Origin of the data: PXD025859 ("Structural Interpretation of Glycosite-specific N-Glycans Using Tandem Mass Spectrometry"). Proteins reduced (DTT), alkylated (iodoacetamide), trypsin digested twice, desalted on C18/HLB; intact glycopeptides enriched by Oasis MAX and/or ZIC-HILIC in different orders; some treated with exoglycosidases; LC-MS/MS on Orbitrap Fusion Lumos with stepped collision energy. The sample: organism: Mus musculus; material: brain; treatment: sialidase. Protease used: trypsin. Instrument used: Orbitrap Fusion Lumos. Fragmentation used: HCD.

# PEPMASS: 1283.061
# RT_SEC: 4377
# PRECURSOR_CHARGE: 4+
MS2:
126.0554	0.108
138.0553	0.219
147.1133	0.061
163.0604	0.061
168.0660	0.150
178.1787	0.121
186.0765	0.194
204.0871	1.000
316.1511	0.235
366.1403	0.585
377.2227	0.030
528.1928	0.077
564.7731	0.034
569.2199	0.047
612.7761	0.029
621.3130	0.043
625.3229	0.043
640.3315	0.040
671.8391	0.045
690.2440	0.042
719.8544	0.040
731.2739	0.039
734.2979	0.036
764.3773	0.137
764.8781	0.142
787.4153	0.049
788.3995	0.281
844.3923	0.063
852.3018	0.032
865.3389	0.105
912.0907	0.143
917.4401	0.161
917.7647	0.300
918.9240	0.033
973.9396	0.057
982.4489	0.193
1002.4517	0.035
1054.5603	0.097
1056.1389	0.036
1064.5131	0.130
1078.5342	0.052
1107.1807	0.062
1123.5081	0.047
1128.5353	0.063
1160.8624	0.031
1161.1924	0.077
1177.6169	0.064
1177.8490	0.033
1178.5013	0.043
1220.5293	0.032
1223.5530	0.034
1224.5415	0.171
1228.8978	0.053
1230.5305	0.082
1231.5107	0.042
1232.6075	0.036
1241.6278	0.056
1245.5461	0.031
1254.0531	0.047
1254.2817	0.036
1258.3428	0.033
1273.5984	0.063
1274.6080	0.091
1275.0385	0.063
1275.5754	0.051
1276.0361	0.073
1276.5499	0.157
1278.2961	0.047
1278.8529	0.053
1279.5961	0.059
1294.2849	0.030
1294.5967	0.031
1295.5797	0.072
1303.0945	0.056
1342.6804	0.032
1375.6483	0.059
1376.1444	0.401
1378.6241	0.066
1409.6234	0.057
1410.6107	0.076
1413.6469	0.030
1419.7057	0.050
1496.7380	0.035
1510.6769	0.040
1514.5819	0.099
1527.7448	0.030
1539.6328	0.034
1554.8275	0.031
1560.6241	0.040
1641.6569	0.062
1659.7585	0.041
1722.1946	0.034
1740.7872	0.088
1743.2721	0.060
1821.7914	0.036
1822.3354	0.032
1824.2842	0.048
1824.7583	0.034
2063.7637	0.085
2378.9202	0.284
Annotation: y(1) at 147.1133 | y(3) at 377.2227 | y(7) at 787.4153 | y(10) at 1223.5530 | y(11) at 1294.5967 | b(10) at 1128.5353 | b(10) 2+ at 564.7731 | b(11) at 1241.6278 | b(11) 2+ at 621.3130 | b(12) 2+ at 671.8391 | b(14) at 1527.7448 | b(14) 2+ at 764.3773 | b(15) 2+ at 844.3923 | b(17) 2+ at 982.4489 | b(20) 2+ at 1123.5081 | b(13)-H2O 2+ at 719.8544 | b(17)-NH3 2+ at 973.9396 | ox HexNAc fragment at 138.0553 | ox HexNAc-2H2O at 168.0660 | ox HexNAc-H2O at 186.0765 | ox HexNAc at 204.0871 | ox HexHexNAc at 366.1403 | ox Hex2HexNAc at 528.1928 | Y0 3+ at 917.4401 | Y4 3+ at 1160.8624 | Y0 2+ at 1375.6483 | Y3 2+ at 1659.7585 | Y4 2+ at 1740.7872 | b(14) 2+ isotope at 764.8781 | Y4 3+ isotope at 1161.1924
Ranked matches:
1. AYHEQLSVAEITNAC(+57.02)FEPANQMVK plus an N-glycan near 2378 Da; its composition is open, taking the precursor as the M+1 isotope peak (confidence 90%)